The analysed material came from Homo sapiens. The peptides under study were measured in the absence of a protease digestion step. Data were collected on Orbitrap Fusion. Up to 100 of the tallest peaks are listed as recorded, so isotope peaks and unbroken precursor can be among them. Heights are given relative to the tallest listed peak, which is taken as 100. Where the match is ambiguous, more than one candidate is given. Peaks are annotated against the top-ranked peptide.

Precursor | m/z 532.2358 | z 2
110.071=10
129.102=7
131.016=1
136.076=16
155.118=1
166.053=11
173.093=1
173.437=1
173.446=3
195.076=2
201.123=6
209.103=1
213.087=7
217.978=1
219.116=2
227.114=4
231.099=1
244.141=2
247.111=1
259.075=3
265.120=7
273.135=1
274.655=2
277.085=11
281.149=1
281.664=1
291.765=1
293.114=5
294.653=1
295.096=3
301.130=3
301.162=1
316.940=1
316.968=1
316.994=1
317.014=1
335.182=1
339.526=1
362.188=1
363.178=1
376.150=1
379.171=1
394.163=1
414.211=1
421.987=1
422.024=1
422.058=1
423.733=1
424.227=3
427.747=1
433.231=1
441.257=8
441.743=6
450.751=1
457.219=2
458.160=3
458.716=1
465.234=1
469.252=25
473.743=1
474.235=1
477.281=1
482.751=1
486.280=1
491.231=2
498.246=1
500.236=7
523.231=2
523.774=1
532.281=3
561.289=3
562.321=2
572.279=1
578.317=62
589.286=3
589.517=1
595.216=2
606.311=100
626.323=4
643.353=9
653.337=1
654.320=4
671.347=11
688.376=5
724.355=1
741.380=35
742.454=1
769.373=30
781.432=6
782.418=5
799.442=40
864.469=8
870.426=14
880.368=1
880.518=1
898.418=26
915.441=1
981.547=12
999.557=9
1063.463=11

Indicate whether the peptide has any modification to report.
Yes, list oxidation on M9.

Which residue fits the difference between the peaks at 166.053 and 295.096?
Delta = 129.043; match: glutamate (E) (residue mass 129.043).

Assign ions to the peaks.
{"166.053": "y1 +M[Oxidation]", "295.096": "y2 +E", "458.160": "y3 +Y", "595.216": "y4 +H", "244.141": "b2 +SR", "301.162": "b3 +G", "469.252": "b5 +PA", "606.311": "b6 +H", "769.373": "b7 +Y", "898.418": "b8 +E", "231.099": "y2-CH4SO", "277.085": "y2-H2O", "394.163": "y3-CH4SO", "227.114": "b2-NH3", "589.286": "b6-NH3", "294.653": "b6-H2O^2+", "441.257": "a5", "578.317": "a6", "741.380": "a7", "870.426": "a8", "500.236": "precursor-CH4SO^2+", "523.231": "precursor-H2O^2+", "1063.463": "precursor", "209.103": "internal-AH", "265.120": "internal-YE-CO", "273.135": "internal-HY-CO", "293.114": "internal-YE", "301.130": "internal-HY", "363.178": "internal-GPAH", "110.071": "Imm-H", "136.076": "Imm-Y"}

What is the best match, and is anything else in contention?
SRGPAHYEM[Oxidation], 99%